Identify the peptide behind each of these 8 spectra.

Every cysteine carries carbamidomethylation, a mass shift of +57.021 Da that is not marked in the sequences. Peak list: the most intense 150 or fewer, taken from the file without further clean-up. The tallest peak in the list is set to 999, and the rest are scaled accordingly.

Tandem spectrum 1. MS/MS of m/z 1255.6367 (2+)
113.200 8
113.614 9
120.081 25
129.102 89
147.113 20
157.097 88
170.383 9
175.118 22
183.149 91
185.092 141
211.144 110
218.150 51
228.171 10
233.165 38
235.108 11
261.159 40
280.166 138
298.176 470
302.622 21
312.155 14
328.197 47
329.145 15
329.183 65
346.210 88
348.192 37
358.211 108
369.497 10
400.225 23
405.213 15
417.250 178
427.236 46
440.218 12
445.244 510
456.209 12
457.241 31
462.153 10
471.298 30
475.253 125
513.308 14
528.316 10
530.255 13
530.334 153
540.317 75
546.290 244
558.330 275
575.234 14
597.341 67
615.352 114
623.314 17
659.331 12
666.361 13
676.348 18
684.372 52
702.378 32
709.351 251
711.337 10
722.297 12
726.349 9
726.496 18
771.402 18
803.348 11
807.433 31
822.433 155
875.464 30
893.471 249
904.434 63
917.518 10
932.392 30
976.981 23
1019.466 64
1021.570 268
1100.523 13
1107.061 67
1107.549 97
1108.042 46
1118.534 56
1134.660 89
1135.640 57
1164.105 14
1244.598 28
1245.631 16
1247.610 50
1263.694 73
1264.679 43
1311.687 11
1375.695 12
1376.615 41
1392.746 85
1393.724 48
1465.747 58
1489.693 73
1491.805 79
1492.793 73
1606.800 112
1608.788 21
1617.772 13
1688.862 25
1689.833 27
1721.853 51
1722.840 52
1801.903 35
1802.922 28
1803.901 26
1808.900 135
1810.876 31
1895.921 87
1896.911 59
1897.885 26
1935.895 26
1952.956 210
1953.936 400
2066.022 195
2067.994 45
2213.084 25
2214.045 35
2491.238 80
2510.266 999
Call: SPIFLGSSDDVEEIKALYAEQAK, almost certain
Fragment ions: 120.081 Imm-F | 129.102 y1-H2O | 147.113 y1 | 157.097 a2 | 183.149 int(PI-CO) | 185.092 b2 | 211.144 int(PI) | 218.150 y2 | 233.165 int(IF-CO) | 235.108 int(YA) | 261.159 int(IF) | 280.166 b3-H2O | 298.176 b3 | 328.197 y3-H2O | 329.145 int(AEQ) | 329.183 y3-NH3 | 346.210 y3 | 348.192 int(ALY) | 358.211 int(PIF) | 405.213 int(FLGS) | 417.250 a4 | 427.236 b4-H2O | 445.244 b4 | 457.241 y4-H2O | 471.298 int(PIFL) | 475.253 y4 | 528.316 int(PIFLG) | 530.334 a5 | 540.317 b5-H2O | 546.290 y5 | 558.330 b5 | 597.341 b6-H2O | 615.352 b6 | 684.372 b7-H2O | 702.378 b7 | 709.351 y6 | 771.402 b8-H2O | 822.433 y7 | 875.464 y8-H2O | 893.471 y8 | 904.434 b9 | 976.981 y18 2+ | 1019.466 b10 | 1021.570 y9 | 1100.523 b11-H2O | 1107.061 y20 2+ | 1118.534 b11 | 1134.660 y10 | 1263.694 y11 | 1375.695 y12-NH3 | 1376.615 b13 | 1392.746 y12 | 1489.693 b14 | 1491.805 y13 | 1617.772 b15 | 1688.862 b16 | 1721.853 y15 | 1801.903 b17 | 1802.922 b17 M+1 | 1808.900 y16 | 1895.921 y17 | 1896.911 y17 M+1 | 1935.895 y18-NH3 | 1952.956 y18 | 2066.022 y19 | 2213.084 y20 | 2510.266 p

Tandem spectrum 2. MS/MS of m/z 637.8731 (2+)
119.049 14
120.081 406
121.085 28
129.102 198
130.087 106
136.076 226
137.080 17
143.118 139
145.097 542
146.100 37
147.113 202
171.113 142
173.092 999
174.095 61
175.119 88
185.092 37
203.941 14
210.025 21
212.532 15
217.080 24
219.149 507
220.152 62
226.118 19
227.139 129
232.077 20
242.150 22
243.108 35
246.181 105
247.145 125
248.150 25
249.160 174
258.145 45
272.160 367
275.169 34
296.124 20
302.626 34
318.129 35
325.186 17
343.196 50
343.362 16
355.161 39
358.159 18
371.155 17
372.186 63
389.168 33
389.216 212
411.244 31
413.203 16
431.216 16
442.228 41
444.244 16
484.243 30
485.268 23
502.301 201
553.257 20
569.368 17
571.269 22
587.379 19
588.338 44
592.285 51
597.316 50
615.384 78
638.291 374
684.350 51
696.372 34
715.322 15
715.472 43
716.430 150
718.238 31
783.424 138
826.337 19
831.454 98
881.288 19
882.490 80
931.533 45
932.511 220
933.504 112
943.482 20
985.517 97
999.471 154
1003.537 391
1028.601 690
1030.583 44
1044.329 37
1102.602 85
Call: VFPSEKEIVVK, almost certain
Fragment ions: 120.081 Imm-F | 121.085 Imm-F M+1 | 129.102 y1-H2O | 130.087 y1-NH3 | 147.113 y1 | 219.149 a2 | 220.152 a2 M+1 | 246.181 y2 | 247.145 b2 | 248.150 b2 M+1 | 442.228 int(PSEK) | 569.368 y5-H2O | 571.269 int(PSEKE) | 587.379 y5 | 588.338 y10 2+ | 715.472 y6 | 1028.601 y9

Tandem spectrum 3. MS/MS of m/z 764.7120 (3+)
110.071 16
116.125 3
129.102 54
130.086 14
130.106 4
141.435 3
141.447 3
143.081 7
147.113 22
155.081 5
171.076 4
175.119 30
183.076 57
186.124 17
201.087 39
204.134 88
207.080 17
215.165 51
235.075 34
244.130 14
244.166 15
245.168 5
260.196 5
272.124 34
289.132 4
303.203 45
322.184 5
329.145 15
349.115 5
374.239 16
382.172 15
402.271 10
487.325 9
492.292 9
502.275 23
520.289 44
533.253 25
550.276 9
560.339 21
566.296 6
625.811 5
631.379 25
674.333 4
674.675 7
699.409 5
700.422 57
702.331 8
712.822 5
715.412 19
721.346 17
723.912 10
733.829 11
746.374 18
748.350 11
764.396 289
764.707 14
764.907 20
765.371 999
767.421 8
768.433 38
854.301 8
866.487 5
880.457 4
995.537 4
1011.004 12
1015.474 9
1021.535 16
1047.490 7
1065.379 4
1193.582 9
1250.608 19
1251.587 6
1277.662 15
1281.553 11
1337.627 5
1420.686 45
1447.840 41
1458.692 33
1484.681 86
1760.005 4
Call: (ac)-SAAGGEEDKKPAGGEGGGAHINLK, highly likely
Fragment ions: 110.071 Imm-H | 129.102 y1-H2O | 130.086 y1-NH3 | 130.106 y1-H2O M+1 | 147.113 y1 | 183.076 b2-H2O | 201.087 b2 | 244.130 a3 | 244.166 y4 2+ | 260.196 y2 | 272.124 b3 | 329.145 b4 | 374.239 y3 | 487.325 y4 | 733.829 b16-NH3 2+ | 767.421 y16 2+ | 866.487 y9 | 880.457 y18-H2O 2+ | 995.537 y10 | 1011.004 y21 2+ | 1015.474 b10 | 1277.662 y14

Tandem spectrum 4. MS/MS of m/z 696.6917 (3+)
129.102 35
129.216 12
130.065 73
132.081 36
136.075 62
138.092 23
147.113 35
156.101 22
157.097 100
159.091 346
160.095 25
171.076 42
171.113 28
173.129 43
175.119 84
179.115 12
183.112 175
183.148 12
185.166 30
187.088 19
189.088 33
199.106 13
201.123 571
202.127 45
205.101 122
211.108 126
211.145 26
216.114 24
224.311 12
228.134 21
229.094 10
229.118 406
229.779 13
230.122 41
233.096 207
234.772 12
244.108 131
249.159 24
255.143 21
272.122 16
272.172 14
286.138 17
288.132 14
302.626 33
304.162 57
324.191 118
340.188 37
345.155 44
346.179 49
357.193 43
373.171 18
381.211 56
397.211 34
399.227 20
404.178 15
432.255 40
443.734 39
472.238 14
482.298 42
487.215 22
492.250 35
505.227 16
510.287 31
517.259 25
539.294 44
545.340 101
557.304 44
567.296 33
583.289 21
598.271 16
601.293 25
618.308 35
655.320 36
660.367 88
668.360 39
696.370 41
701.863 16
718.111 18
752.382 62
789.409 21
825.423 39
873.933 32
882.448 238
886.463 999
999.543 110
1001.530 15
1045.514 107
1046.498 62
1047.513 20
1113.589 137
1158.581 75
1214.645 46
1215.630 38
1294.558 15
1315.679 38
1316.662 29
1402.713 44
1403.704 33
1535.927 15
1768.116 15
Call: EVLGWTSTTNLPEDLKER, almost certain
Fragment ions: 159.091 Imm-W | 160.095 Imm-W M+1 | 171.076 int(TS-H2O) | 171.113 int(LG) | 175.119 y1 | 183.148 int(LP-CO) | 189.088 int(TS) | 201.123 a2 | 202.127 a2 M+1 | 211.108 b2-H2O | 211.145 int(LP) | 216.114 int(GW-CO) | 228.134 int(NL) | 229.118 b2 | 230.122 b2 M+1 | 244.108 int(GW) | 288.132 int(WT) | 304.162 y2 | 324.191 b3-H2O | 340.188 int(LPE) | 345.155 int(GWT) | 357.193 int(LGW) | 381.211 b4-H2O | 399.227 b4 | 404.178 int(STTN) | 432.255 y3 | 443.734 y7 2+ | 545.340 y4 | 557.304 y9 2+ | 567.296 b5-H2O | 660.367 y5 | 701.863 y12 2+ | 752.382 y13 2+ | 789.409 y6 | 873.933 y15 2+ | 886.463 y7 | 999.543 y8 | 1113.589 y9 | 1214.645 y10 | 1315.679 y11 | 1402.713 y12 | 1403.704 y12 M+1

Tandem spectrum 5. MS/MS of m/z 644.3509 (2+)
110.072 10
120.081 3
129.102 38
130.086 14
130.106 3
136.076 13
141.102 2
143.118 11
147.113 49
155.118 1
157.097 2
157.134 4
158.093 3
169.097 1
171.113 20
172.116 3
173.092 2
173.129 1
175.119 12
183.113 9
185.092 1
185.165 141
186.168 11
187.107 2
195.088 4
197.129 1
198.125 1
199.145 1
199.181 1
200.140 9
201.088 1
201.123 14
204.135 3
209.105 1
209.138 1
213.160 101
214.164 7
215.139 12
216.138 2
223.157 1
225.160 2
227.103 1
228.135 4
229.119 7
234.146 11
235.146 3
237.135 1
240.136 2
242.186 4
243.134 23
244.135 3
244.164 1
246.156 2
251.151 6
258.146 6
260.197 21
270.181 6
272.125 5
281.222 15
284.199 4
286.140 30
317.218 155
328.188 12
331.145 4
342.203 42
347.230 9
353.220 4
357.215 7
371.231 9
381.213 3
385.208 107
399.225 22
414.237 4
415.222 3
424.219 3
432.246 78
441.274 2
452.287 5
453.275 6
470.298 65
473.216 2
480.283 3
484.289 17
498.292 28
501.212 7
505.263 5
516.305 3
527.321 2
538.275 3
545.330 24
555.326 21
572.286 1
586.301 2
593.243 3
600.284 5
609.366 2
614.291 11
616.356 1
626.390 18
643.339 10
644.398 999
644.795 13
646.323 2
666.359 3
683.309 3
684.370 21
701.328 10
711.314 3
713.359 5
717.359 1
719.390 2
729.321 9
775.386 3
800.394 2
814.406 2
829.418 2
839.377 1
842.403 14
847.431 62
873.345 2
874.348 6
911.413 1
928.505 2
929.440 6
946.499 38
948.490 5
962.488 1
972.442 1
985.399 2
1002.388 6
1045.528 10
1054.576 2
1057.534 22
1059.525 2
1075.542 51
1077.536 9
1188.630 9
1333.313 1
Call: VLEVYEAHLSK, almost certain
Fragment ions: 110.072 Imm-H | 129.102 y1-H2O | 130.086 y1-NH3 | 130.106 y1-H2O M+1 | 136.076 Imm-Y | 147.113 y1 | 185.165 a2 | 186.168 a2 M+1 | 213.160 b2 | 214.164 b2 M+1 | 216.138 y2-H2O | 234.146 y2 | 342.203 b3 | 347.230 y3 | 424.219 y7 2+ | 441.274 b4 | 484.289 y4 | 501.212 int(YEAH) | 505.263 int(LEVY) | 538.275 y9 2+ | 555.326 y5 | 586.301 y10-NH3 2+ | 666.359 y6-H2O | 684.370 y6 | 829.418 y7-H2O | 847.431 y7 | 946.499 y8 | 1057.534 y9-H2O | 1075.542 y9 | 1188.630 y10

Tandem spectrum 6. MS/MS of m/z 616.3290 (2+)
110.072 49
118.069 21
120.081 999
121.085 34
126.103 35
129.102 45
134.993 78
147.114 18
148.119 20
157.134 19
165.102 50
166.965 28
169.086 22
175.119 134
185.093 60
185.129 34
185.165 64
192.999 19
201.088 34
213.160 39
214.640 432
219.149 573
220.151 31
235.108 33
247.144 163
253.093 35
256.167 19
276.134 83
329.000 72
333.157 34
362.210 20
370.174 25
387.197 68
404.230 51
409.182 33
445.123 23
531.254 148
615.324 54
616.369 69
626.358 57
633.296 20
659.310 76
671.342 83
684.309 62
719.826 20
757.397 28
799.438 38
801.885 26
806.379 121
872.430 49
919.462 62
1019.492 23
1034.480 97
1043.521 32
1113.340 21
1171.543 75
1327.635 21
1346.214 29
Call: VLFDMGPPISR, almost certain
Fragment ions: 120.081 Imm-F | 121.085 Imm-F M+1 | 175.119 y1 | 185.165 a2 | 213.160 b2 | 626.358 y6 | 757.397 y7 | 872.430 y8 | 1019.492 y9

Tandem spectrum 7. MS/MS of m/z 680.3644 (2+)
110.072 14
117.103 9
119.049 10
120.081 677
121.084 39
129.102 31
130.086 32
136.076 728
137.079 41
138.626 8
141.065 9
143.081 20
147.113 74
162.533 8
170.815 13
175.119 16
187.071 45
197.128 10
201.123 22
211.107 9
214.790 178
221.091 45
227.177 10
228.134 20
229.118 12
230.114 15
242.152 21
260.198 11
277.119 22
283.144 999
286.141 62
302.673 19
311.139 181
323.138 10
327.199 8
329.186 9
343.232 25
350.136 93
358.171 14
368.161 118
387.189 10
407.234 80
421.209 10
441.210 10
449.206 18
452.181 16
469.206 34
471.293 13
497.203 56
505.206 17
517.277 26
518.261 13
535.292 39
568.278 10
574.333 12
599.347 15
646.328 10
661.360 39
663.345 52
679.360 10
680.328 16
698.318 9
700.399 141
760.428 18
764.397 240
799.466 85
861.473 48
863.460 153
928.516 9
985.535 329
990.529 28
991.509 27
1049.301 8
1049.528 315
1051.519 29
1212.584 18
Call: AAVQETVSATLNR, highly likely
Fragment ions: 143.081 b2 | 175.119 y1 | 242.152 b3 | 574.333 y5 | 661.360 y6 | 760.428 y7 | 861.473 y8 | 990.529 y9

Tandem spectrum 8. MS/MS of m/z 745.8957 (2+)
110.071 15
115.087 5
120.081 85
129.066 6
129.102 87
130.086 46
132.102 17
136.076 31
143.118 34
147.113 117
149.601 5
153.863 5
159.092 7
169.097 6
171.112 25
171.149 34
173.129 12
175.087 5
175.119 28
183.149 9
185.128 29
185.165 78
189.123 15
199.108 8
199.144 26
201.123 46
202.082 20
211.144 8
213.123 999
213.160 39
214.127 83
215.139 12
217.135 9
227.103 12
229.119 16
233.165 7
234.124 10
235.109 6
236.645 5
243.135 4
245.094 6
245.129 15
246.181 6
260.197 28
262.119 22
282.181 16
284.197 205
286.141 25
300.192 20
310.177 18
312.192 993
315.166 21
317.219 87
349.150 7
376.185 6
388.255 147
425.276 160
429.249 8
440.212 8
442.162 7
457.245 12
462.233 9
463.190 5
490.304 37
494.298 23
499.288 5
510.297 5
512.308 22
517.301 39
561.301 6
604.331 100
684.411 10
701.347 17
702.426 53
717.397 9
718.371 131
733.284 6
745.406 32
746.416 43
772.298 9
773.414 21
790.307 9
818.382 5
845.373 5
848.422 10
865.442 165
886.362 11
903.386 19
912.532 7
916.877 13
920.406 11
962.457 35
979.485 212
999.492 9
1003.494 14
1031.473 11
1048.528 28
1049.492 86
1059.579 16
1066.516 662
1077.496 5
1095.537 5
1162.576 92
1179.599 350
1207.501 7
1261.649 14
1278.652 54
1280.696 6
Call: (ac)-AVVLSNFNSEAGLK, almost certain
Fragment ions: 120.081 Imm-F | 129.066 int(AG) | 129.102 y1-H2O | 130.086 y1-NH3 | 143.118 int(GL-CO) | 147.113 y1 | 171.112 int(GL) | 171.149 int(VV-CO) | 173.129 int(LS-CO) | 185.128 a2 | 185.165 int(VL-CO) | 199.144 int(VV) | 201.123 int(LS) | 202.082 int(SN) | 213.123 b2 | 213.160 int(VL) | 214.127 b2 M+1 | 234.124 int(NF-CO) | 260.197 y2 | 262.119 int(NF) | 284.197 a3 | 300.192 y3-NH3 | 312.192 b3 | 315.166 int(LSN) | 317.219 y3 | 349.150 int(SNF) | 388.255 y4 | 425.276 b4 | 462.233 int(LSNF) | 463.190 int(SNFN) | 494.298 b5-H2O | 499.288 y5-H2O | 512.308 b5 | 517.301 y5 | 604.331 y6 | 701.347 y7-NH3 | 718.371 y7 | 773.414 b7 | 848.422 y8-NH3 | 865.442 y8 | 962.457 y9-NH3 | 979.485 y9 | 1049.492 y10-NH3 | 1066.516 y10 | 1162.576 y11-NH3 | 1179.599 y11 | 1261.649 y12-NH3

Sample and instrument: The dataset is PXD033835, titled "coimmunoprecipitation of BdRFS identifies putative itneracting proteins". Source organism: Brachypodium distachyon. Protease: trypsin. Tandem mass spectra were obtained on Q Exactive HF. Where isotope peaks gave a fragment's charge, it was converted to its singly charged m/z.